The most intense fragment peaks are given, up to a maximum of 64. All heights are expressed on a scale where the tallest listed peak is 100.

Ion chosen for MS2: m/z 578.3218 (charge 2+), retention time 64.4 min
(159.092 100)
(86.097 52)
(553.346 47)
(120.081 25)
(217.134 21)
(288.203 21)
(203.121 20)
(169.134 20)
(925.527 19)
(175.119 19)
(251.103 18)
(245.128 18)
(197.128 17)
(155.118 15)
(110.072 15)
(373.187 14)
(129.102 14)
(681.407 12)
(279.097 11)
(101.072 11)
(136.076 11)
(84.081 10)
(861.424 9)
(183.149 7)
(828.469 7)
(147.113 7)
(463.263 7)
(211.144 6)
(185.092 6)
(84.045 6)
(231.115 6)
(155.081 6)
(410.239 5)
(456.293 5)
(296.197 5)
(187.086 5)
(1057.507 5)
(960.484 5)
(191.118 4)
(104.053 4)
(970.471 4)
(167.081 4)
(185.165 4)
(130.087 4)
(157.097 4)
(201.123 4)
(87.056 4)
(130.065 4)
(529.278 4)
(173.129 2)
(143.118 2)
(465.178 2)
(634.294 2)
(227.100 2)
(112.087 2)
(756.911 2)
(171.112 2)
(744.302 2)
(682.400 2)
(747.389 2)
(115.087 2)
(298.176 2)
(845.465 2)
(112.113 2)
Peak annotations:
ion	m/z
y1 +R	175.119
y2 +I	288.203
y4 +PA	456.293
y5 +P	553.346
y6 +Q	681.407
y7 +F	828.469
y8 +P	925.527
y8(2+)	463.263
b2 +VM	231.115
a2	203.121
int. PFQ	373.187
imm(Q-NH3)	84.045
imm(L/I)	86.097
imm(Q)	101.072
imm(M)	104.053
imm(R-NH3)	112.087
imm(F)	120.081
Candidates:
1. VMPFQPPAIR [very strong, 99%]
Mass error: +1.7 ppm
Matched intensity: 41%
Measured neutral mass: 1154.629 Da
Order not shown by the fragments: V1-M2, P7-A8

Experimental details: Sample: Myxococcus xanthus DK 1622. Digestion enzyme: trypsin. The instrument used was Q Exactive.